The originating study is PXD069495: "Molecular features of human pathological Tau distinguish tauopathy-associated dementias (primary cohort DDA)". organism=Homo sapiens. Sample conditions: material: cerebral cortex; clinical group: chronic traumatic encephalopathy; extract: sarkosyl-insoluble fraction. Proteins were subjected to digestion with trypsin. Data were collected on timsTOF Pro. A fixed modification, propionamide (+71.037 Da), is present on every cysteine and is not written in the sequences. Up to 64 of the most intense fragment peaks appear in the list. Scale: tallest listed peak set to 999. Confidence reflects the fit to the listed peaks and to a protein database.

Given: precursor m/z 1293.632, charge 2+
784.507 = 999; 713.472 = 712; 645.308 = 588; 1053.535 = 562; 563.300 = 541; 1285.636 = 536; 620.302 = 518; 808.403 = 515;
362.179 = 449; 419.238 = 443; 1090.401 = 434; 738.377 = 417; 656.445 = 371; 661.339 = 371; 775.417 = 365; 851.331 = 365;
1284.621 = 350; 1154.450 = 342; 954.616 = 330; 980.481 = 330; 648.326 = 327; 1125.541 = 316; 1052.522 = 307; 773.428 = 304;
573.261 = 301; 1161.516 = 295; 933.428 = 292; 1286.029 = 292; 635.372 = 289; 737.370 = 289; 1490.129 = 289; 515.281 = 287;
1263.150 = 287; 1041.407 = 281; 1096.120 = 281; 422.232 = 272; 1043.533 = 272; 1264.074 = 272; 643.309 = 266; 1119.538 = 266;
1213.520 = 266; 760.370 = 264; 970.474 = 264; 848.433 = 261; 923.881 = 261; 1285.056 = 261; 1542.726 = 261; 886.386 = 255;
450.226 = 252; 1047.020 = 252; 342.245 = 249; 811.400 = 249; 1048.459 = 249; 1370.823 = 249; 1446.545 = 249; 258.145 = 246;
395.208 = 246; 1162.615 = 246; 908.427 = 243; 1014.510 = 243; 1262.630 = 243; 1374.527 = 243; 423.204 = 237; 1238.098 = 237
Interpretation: YCM(ox)FNDDIQGTASVAVAGILAALR
Est. probability: 0.60
Alternatives: something else (0.40)
Measured neutral mass: 2585.249 Da
What each peak is:
* 784.507 = y8
* 713.472 = y7
* 656.445 = y6
* 1284.621 = precursor-H2O++
* 954.616 = y10
* 1446.545 = b12